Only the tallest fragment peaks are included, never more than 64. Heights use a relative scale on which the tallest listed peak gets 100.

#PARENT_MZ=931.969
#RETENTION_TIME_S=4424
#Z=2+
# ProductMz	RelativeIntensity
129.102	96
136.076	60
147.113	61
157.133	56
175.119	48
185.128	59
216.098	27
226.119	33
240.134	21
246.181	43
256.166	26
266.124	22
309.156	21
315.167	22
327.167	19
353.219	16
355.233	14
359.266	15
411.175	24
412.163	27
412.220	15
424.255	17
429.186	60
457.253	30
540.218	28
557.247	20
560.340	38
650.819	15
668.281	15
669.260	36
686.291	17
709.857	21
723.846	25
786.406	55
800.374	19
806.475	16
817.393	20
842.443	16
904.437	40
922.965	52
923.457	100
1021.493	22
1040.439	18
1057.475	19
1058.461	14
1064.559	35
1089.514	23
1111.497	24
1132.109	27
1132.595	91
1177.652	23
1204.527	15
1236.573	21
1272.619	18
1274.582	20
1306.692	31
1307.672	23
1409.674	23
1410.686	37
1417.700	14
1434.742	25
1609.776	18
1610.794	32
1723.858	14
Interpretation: QYHQEIEEFVSNLVK
Estimated probability: 99%
Modifications: none
Share of listed intensity explained: 50%
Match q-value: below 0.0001
Matched peaks: 129.10 [y1-H2O]; 136.08 [imm. Y]; 147.11 [y1]; 246.18 [y2]; 266.12 [int HQ]; 315.17 [int SNL]; 359.27 [y3]; 411.18 [b3-H2O]; 412.16 [b3-NH3]; 429.19 [b3]; 540.22 [b4-NH3]; 557.25 [b4]; 560.34 [y5]; 668.28 [b5-H2O]; 669.26 [b5-NH3]; 686.29 [b5]; 786.41 [y13^2+]; 800.37 [b13-H2O^2+]; 806.48 [y7]; 922.97 [prec-H2O^2+]; 923.46 [prec-NH3^2+]; 1040.44 [b8-NH3]; 1064.56 [y9]; 1177.65 [y10]; 1204.53 [b9]; 1306.69 [y11]; 1434.74 [y12]
Probably co-isolated: ALASSVPGATTLLSLHDSEVSLNAPANR [z=3] - 175.12 [y1]; 185.13 [b2]; 256.17 [b3]; 457.25 [y4]; 842.44 [y8]; 1272.62 [y12]; 1409.67 [y13]

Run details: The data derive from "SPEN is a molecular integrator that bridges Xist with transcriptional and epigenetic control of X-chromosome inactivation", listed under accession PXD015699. Sampled organism(s): Mus musculus. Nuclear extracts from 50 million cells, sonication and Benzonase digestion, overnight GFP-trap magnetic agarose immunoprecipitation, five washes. Sample details: material: nuclear extract; extract: GFP-trap immunoprecipitate. The protease used was trypsin. Spectra from Q Exactive HF-X, fragmentation method HCD.